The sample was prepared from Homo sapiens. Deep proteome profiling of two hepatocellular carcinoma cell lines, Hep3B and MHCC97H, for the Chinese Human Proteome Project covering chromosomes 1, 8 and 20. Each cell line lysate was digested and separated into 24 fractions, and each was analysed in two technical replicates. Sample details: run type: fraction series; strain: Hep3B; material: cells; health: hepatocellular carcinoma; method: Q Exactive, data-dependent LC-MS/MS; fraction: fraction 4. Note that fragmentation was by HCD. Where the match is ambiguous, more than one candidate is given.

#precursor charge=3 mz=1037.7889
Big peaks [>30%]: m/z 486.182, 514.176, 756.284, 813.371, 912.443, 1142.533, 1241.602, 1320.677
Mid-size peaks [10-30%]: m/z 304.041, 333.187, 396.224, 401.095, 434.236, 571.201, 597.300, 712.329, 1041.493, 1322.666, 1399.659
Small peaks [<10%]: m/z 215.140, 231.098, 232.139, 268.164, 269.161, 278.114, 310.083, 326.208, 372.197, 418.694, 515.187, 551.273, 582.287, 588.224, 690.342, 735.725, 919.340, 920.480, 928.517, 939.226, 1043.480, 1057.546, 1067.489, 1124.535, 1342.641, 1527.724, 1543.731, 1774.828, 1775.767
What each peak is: 232.139 y2 +GR, 333.187 y3 +T, 434.236 y4 +T, 597.300 y5 +Y, 712.329 y6 +D, 813.371 y7 +T, 912.443 y8 +V, 1041.493 y9 +E, 1142.533 y10 +T, 1241.602 y11 +V, 1342.641 y12 +T, 1399.659 y13 +G, 1527.724 y15 +GA, 588.224 b5, 1124.535 y10-H2O, 756.284 b7-NH3, 919.340 b8-NH3, 215.140 int. LT, 231.098 int. TE, 268.164 int. PIG, 278.114 int. GYG, 396.224 int. PIGQ
Peptide call: C[Carbamidomethyl]C[Carbamidomethyl]PIGQGYGLTESC[Carbamidomethyl]GAGTVTEVTDYTTGR as its M+1 isotope, high
PTMs: carbamidomethylation on C1, carbamidomethylation on C2 and carbamidomethylation on C14
Formula: C127H200N36O49S3
Theoretical neutral mass: 3109.3427 Da
Matched intensity: 60%
Protein: Long-chain-fatty-acid--CoA ligase 4 (ACSL4, O60488)
Residues: 459-487
Measured neutral mass: 3110.345 Da (M+1 peak)
Residues the ladder does not order: C1-G5, Q6-C14, G15-A16, G28-R29